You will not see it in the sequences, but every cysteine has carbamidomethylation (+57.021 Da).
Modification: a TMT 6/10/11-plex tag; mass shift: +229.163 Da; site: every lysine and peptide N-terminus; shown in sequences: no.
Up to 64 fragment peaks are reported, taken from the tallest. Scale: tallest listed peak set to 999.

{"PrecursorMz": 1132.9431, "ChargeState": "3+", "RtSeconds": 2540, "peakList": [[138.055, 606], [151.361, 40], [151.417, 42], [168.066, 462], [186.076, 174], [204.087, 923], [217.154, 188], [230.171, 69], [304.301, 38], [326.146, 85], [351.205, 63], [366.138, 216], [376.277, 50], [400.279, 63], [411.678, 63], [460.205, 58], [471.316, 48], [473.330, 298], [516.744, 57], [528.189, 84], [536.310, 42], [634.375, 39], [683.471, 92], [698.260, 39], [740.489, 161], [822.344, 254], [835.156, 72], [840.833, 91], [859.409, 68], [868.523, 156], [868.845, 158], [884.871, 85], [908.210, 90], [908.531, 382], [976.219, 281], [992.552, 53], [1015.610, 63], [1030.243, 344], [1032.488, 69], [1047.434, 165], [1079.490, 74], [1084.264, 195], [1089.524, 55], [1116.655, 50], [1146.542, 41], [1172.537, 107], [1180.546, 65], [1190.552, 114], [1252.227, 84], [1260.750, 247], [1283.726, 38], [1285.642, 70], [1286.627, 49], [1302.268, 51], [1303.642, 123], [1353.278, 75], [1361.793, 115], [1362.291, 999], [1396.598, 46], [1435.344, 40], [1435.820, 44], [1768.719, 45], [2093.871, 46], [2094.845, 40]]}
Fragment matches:
376.277	y1
473.330	y2
683.471	y4
740.489	y5
1015.610	y7
1116.655	y8
400.279	b2
471.316	b3
634.375	b4
138.055	oxonium HexNAc fragment
168.066	oxonium HexNAc-2H2O
186.076	oxonium HexNAc-H2O
204.087	oxonium HexNAc
366.138	oxonium HexHexNAc
528.189	oxonium Hex2HexNAc
840.833	Y0³⁺
908.531	Y1³⁺
976.219	Y2³⁺
1030.243	Y3³⁺
1084.264	Y4³⁺
1260.750	Y0²⁺
1362.291	Y1²⁺
230.171	intact tag
Suggested sequence: AVAYGEKNLTFQGPLPK plus an N-glycan near 876 Da; its composition is open (0.90)
Precursor neutral mass: 3395.807 Da

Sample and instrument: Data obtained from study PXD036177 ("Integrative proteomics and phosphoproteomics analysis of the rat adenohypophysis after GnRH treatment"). The sample analysed here came from Rattus norvegicus. The sample: material: adenohypophysis; multiplexed conditions: negative control and GnRH (gonadorelin) treated. The protease here was trypsin. The spectra come from Q Exactive HF, and fragmentation was by HCD.